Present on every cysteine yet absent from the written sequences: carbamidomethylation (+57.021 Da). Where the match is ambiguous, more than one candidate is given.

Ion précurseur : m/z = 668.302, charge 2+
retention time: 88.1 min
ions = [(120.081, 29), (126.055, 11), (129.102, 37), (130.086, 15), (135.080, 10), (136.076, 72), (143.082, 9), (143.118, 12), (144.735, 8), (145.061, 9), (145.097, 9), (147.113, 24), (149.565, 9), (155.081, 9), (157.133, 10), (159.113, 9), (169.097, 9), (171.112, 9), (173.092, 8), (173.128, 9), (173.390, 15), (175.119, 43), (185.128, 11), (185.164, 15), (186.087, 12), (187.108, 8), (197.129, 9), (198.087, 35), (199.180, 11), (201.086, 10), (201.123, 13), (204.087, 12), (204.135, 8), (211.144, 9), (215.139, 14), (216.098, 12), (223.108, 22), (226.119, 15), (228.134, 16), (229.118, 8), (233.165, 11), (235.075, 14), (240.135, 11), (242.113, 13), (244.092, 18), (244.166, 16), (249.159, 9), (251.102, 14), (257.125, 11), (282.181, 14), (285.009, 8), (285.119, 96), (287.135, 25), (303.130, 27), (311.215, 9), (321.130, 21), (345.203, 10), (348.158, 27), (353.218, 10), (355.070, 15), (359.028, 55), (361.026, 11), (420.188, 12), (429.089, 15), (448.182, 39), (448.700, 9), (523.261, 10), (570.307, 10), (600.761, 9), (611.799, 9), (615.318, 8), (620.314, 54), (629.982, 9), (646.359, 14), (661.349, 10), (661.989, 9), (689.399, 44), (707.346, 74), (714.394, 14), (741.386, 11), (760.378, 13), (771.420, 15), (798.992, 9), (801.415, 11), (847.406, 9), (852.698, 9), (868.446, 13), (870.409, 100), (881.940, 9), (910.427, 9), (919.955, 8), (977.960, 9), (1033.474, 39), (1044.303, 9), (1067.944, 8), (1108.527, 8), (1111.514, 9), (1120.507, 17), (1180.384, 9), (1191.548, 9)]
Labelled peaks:
175.119	y1 +R
523.261	y4 +YGQ
620.314	y5 +P
707.346	y6 +S
870.409	y7 +Y
1033.474	y8 +Y
1120.507	y9 +S
1191.548	y10 +A
145.061	b1 +(carb)-T
216.098	b2 +A
303.130	b3 +S
198.087	b2-18
285.119	b3-18
448.182	b4-18
136.076	immonium Y
Call: (carb)-TASYYSPYGQR (0.90)
Mods: carbamylation on the N-terminus; Elemental formula: C59H82N16O20; Monoisotopic mass: 1334.5891 Da; Bond coverage: 8 of 10; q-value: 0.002; Measured neutral mass: 1334.589 Da; Order not fixed by the main ion series: Y8-Q10

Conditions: The sample: organism: human gut microbiota; material: fecal microbes (stool). The sample was digested using trypsin. Spectra from Orbitrap Fusion, fragmentation method HCD.